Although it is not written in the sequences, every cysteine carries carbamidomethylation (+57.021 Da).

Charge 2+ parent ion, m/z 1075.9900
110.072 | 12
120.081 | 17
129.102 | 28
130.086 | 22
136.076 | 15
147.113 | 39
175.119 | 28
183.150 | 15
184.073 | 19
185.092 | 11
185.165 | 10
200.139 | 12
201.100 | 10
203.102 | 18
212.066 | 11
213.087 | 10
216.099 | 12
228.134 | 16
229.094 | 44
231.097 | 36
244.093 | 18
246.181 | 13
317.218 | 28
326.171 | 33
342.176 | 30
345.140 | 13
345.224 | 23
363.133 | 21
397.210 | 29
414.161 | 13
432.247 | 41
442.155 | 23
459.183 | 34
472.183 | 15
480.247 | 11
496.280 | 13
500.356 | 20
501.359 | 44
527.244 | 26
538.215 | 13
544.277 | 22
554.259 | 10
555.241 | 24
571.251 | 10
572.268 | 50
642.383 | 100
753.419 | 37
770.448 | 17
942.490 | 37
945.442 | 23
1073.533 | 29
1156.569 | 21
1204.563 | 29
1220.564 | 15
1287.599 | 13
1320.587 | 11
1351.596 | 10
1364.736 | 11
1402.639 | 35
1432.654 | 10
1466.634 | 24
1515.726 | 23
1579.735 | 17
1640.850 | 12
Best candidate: TENNLLDMM(ox)MGDQPIDAVK - 0.50 / TENNLLDM(ox)MMGDQPIDAVK - 0.50
Assignments, assuming the first: y1-H2O = 129.102; y1-NH3 = 130.086; y1 = 147.113; int(NL-CO) = 200.139; int(NN-CO) = 201.100; a2 = 203.102; b2-H2O = 213.087; int(EN-CO) = 216.099; int(NL) = 228.134; int(NN) = 229.094; b2 = 231.097; int(EN) = 244.093; y2 = 246.181; y3 = 317.218; int(PID) = 326.171; int(NNL) = 342.176; b3 = 345.140; int(PIDA) = 397.210; y4 = 432.247; b4-NH3 = 442.155; b4 = 459.183; int(PIDAV) = 496.280; a5 = 544.277; b5-H2O = 554.259; b5-NH3 = 555.241; b5 = 572.268; y6 = 642.383; y7-NH3 = 753.419; y7 = 770.448; y9 = 942.490; y10 = 1073.533; y11-CH4SO = 1156.569; y11 = 1220.564; y12 = 1351.596; y13-CH4SO = 1402.639; y13 = 1466.634; y14-CH4SO = 1515.726

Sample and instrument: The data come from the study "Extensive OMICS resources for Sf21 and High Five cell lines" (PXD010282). Species in the dataset: Spodoptera frugiperda and Trichoplusia ni. The sample: strain: Sf21; material: cells; extract: tryptic peptides, high pH reversed-phase prefractionated; method: MaxQuant Andromeda peak list, HCD FTMS. Peptides were generated by digestion with trypsin. The peak lists were processed by MaxQuant, which moves fragments of known charge to their 1+ m/z.